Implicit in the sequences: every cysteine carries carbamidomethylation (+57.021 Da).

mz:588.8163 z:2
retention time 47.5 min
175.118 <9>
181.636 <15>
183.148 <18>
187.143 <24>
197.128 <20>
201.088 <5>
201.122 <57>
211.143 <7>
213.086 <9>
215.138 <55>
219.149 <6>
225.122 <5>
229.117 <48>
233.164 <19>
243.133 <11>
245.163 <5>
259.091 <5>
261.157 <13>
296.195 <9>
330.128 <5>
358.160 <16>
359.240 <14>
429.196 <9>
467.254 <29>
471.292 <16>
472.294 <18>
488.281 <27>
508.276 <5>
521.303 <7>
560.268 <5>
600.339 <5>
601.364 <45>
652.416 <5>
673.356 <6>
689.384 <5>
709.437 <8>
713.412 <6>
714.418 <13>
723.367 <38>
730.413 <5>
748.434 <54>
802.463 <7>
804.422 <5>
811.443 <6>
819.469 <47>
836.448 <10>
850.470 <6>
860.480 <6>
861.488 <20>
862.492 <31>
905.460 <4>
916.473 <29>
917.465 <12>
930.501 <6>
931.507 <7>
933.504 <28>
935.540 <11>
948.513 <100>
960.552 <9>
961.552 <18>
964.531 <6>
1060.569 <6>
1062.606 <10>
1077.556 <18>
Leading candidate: VEEAFLEALR (very high, 99%)
Chemical formula: C53H85N13O17 | Mass error: -0.5 ppm | Share of listed intensity explained: 43% | Bonds covered: 8 of 9 | Taxon: Saccharomyces cerevisiae
Interpreted peaks: y1 (175.118), internal EA (201.088), a2 (201.122), b2 (229.117), internal EE (259.091), internal EEA (330.128), b3 (358.160), y3 (359.240), b4 (429.196), y4 (488.281), y5 (601.364), y6 (748.434), y7 (819.469), y8-H2O (930.501), y8 (948.513), y9 (1077.556)
Apparently also in the isolation window: EIPISDFINK/2 at m/z 588.32, with b2 (243.133), y2 (261.157), y4 (521.303), y6 (723.367), y7 (836.448), y8 (933.504)

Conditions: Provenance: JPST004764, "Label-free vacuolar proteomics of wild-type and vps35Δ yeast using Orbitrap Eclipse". This one is from Saccharomyces cerevisiae. The protease used was trypsin. Instrument: Orbitrap Eclipse (fragmentation by HCD).